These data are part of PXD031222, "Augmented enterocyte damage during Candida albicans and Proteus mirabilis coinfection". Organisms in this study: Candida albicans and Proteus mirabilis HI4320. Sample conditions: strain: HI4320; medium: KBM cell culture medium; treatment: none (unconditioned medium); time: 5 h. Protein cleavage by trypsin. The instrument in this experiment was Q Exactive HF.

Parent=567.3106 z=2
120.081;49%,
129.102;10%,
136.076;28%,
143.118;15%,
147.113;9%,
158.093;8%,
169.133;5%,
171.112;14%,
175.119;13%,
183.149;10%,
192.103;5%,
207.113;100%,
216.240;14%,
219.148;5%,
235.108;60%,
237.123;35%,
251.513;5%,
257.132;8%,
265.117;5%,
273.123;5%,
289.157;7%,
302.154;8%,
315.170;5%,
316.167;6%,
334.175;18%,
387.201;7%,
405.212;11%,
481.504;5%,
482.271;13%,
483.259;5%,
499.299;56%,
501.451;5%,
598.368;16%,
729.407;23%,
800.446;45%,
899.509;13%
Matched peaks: {"207.113": "a2", "235.108": "b2", "499.299": "y5", "120.081": "immonium F", "800.446": "y8", "729.407": "y7", "334.175": "b3", "598.368": "y6", "143.118": "int(VA-CO)", "171.112": "int(VA)", "482.271": "y5-NH3", "175.119": "y1", "899.509": "y9", "405.212": "b4", "158.093": "y1-NH3", "302.154": "int(VAM)", "387.201": "b4-H2O", "316.167": "b3-H2O"}
Putative IDs: {"SFVAMVPLGGR": "almost certain, 99%"}
Modifications: none; Molecular formula: C51H84N14O13S; Error: +0.3 ppm; Bond coverage: 6 of 10; From protein: Plasmid-related protein (PMI2435, B4EWQ2); Residues: 442-452; Protein's organism: Proteus mirabilis; Precursor neutral mass: 1132.607 Da